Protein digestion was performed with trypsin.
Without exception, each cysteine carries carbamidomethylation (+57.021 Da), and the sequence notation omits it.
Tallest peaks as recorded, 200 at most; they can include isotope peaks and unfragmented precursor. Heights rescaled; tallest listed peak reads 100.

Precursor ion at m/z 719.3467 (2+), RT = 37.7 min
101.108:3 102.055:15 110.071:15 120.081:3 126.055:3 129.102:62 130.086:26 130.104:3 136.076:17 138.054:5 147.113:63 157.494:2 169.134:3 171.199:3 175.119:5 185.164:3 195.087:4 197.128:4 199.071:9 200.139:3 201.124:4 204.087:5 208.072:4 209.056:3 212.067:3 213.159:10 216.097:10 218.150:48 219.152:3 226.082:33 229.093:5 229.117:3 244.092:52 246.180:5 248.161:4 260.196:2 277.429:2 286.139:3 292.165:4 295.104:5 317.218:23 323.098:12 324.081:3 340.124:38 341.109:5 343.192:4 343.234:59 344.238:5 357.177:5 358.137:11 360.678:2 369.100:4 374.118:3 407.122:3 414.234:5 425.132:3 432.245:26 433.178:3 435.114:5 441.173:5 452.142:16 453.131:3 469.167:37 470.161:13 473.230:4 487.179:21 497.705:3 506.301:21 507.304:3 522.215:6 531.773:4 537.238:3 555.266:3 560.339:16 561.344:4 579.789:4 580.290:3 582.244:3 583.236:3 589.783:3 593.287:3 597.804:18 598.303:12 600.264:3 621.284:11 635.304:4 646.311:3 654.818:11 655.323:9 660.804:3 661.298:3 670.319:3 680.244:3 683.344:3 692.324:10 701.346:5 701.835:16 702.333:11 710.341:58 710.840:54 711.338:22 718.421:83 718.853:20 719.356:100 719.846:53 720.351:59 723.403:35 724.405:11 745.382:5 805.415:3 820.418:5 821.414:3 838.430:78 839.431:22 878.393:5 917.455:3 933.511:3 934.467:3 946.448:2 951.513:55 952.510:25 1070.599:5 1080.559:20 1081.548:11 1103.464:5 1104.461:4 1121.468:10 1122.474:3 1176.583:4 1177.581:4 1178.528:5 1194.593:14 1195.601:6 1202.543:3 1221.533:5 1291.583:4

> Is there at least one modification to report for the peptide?
No, nothing to report.

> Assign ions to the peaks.
101.108 -> imm K, 102.055 -> a_1, 129.102 -> y_1-H2O, 130.086 -> y_1-NH3, 130.104 -> y_1-H2O iso1, 136.076 -> imm Y, 147.113 -> y_1, 200.139 -> y_2-H2O, 201.124 -> y_2-NH3, 216.097 -> a_2, 218.150 -> y_2, 219.152 -> y_2 iso1, 226.082 -> b_2-H2O, 229.093 -> int(NN), 229.117 -> int(ID), 244.092 -> b_2, 286.139 -> int(DVA), 292.165 -> int(YK), 317.218 -> y_3, 340.124 -> b_3-H2O, 341.109 -> b_3-NH3, 357.177 -> int(NEI), 358.137 -> b_3, 414.234 -> y_4-H2O, 432.245 -> y_4, 469.167 -> b_4-H2O, 487.179 -> b_4, 531.773 -> y_9-H2O^2, 560.339 -> y_5, 561.344 -> y_5 iso1, 583.236 -> b_5-NH3, 597.804 -> y_10^2, 598.303 -> y_10^2 iso1, 600.264 -> b_5, 646.311 -> y_11-NH3^2, 654.818 -> y_11^2, 655.323 -> y_11^2 iso1, 710.341 -> precursor-H2O^2, 710.840 -> precursor-H2O^2 iso1, 711.338 -> precursor-H2O^2 iso2, 723.403 -> y_6, 724.405 -> y_6 iso1, 820.418 -> y_7-H2O, 821.414 -> y_7-H2O iso1, 838.430 -> y_7, 839.431 -> y_7 iso1, 933.511 -> y_8-H2O, 951.513 -> y_8, 952.510 -> y_8 iso1, 1080.559 -> y_9, 1103.464 -> b_9-H2O, 1104.461 -> b_9-H2O iso1, 1121.468 -> b_9, 1122.474 -> b_9 iso1, 1176.583 -> y_10-H2O, 1177.581 -> y_10-H2O iso1, 1194.593 -> y_10, 1195.601 -> y_10 iso1, 1202.543 -> b_10-H2O, 1291.583 -> b_11

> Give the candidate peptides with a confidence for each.
ENNEIDYKDVAK
ID confidence: high, 99%

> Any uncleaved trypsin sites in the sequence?
1, on the C-terminal side of K8.

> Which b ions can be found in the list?
b2, b3, b4, b5, b9 and b11.